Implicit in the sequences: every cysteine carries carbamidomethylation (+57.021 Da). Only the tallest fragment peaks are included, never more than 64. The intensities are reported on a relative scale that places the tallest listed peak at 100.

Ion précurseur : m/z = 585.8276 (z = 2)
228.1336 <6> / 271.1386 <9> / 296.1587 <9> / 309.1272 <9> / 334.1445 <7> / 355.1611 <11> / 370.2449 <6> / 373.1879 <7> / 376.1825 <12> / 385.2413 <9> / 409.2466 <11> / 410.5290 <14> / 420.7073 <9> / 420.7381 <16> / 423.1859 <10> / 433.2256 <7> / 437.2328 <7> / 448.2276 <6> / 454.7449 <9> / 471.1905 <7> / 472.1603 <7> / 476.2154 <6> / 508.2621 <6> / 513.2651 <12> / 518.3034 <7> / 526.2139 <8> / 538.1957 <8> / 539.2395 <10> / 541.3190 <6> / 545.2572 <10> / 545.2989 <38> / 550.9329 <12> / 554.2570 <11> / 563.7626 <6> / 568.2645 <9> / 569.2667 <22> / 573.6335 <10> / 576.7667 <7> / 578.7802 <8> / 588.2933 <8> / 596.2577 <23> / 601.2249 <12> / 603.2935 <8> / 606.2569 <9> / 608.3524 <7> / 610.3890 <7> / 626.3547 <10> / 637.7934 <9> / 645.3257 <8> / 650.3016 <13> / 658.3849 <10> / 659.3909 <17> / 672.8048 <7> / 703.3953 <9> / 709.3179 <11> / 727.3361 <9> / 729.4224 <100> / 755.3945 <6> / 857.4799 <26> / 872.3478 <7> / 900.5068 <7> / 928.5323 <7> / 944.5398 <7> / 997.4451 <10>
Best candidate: ELAQALIQER (high)
Modified residues: none | Calculated monoisotopic mass: 1169.6404 Da | Intensity explained: 29% | Backbone bonds with an ion: 4 of 9 | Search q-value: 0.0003 | Protein match: DNA-binding transcriptional regulator, AcrR family (CCNA_01407, A0A0H3C7A2) | Location: 191-200 | Organism: Caulobacter vibrioides | Observed mass: 1169.641 Da | Order not fixed by the main ion series: E1-A3, I7-R10
Identified fragments:
271.1386,internal AQA
296.1587,b3-H2O+
513.2651,b5+
545.2989,y4+
626.3547,b6+
658.3849,y5+
729.4224,y6+
857.4799,y7+

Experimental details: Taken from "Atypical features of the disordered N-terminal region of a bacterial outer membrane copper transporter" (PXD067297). The sample material stems from Caulobacter vibrioides NA1000. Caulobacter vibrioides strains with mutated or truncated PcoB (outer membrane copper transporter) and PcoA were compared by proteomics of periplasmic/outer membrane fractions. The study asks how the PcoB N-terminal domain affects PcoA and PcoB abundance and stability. The digesting enzyme was trypsin. MS instrument: timsTOF Pro.